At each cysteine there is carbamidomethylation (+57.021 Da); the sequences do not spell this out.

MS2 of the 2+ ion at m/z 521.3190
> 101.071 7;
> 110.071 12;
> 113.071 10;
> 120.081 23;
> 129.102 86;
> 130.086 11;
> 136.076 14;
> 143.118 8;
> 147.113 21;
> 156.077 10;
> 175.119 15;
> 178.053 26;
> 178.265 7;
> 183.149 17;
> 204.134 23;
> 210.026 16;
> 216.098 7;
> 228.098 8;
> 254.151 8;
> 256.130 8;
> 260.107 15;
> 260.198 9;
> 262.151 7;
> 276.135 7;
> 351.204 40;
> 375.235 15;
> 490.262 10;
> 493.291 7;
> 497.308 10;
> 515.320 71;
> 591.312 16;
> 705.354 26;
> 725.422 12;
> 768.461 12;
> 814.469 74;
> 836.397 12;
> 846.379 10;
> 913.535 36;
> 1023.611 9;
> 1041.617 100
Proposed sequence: KVAT(+27.99)VPGTLK
Posterior probability: 85%
Competing matches: other (confidence 15%)
PTMs: formylation on T4
Elemental formula: C47H84N12O14
Calculated mass: 1040.6230 Da
Error: +0.4 ppm
Intensity explained: 41%
Observed mass: 1040.623 Da
Residues the ladder does not order: A3-V5, P6-T8
Labelled peaks: y1-H2O 129.102; y1-NH3 130.086; y1 147.113; int. VPG 254.151; int. PGT 256.130; y2 260.198; y5-H2O 497.308; y5 515.320; y7-H2O 725.422; y8 814.469; y9 913.535

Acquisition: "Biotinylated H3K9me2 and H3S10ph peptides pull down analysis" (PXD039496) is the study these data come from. Organism: Mus musculus. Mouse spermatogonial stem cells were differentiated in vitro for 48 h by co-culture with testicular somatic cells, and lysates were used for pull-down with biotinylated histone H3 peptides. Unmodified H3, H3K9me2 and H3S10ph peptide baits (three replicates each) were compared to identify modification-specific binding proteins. Conditions of this sample: strain: EGFP-SSC cell line; material: spermatogonial stem cell lysate; treatment: H3K9me2 peptide bait; time: 48 h differentiation co-culture; extract: biotin-streptavidin peptide pull-down, on-bead digest. Proteolysis: trypsin. Acquisition instrument: Orbitrap Fusion Lumos. The software merged each recognised isotope cluster into one peak at charge 1.